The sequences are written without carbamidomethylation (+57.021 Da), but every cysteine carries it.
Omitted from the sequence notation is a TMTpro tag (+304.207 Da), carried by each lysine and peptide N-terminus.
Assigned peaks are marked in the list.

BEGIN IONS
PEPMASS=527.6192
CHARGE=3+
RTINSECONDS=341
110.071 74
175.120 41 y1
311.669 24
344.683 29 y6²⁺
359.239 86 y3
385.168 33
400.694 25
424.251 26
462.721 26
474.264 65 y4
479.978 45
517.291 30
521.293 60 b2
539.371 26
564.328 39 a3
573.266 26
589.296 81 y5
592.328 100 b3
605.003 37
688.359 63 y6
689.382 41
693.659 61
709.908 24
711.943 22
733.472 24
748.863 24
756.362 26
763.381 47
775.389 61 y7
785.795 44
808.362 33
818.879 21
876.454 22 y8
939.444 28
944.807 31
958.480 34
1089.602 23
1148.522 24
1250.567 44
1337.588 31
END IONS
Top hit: SEAITSVDDAIR
Match confidence: 99%
Modified residues: only the fixed ones | Elemental formula: C60[13C]7H114N16[15N]2O25 | Calculated monoisotopic mass: 1579.8378 Da | Mass error: -1.3 ppm | Explained intensity: 40% | Bond coverage: 9 of 11 | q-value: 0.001

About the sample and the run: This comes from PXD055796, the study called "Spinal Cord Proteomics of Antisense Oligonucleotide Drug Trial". Origin (species): Homo sapiens. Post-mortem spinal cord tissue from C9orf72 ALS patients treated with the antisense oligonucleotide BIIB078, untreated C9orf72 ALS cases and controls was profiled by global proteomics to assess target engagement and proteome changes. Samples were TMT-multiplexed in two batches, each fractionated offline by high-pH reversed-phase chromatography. Conditions of this sample: run type: fraction series; material: spinal cord tissue; extract: high-pH reversed-phase peptide fraction; fraction: 43. The protein sample was treated with trypsin for digestion. The measurements used Orbitrap Astral as the mass spectrometer and HCD for fragmentation.